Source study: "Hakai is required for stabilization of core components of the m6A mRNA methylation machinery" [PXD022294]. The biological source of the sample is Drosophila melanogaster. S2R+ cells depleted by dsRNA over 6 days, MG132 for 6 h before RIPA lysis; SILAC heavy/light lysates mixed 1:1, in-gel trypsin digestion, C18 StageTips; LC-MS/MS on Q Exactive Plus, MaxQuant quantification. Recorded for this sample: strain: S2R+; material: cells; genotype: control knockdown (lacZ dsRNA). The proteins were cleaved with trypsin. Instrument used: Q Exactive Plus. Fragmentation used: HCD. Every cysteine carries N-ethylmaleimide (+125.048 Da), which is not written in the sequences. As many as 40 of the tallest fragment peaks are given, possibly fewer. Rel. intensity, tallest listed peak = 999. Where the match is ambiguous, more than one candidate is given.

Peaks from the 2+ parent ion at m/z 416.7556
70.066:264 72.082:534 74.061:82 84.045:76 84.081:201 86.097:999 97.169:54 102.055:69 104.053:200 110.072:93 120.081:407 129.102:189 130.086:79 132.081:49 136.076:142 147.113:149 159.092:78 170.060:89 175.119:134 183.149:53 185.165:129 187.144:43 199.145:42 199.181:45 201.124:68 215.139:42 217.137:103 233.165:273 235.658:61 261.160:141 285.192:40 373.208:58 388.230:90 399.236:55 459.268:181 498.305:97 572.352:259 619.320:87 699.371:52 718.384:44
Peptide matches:
- FLLAAAAR: 98%
PTMs: none; Elemental formula: C39H65N11O9; Error: -0.0 ppm; Matched intensity: 44%; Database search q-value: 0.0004; Measured neutral mass: 831.497 Da; Stretches of unproven order: F1-L2
Fragment assignments:
86.097: imm L/I
120.081: imm F
233.165: a_2
572.352: y_6
459.268: y_5
261.160: b_2
175.119: y_1
498.305: b_5-H2O
388.230: y_4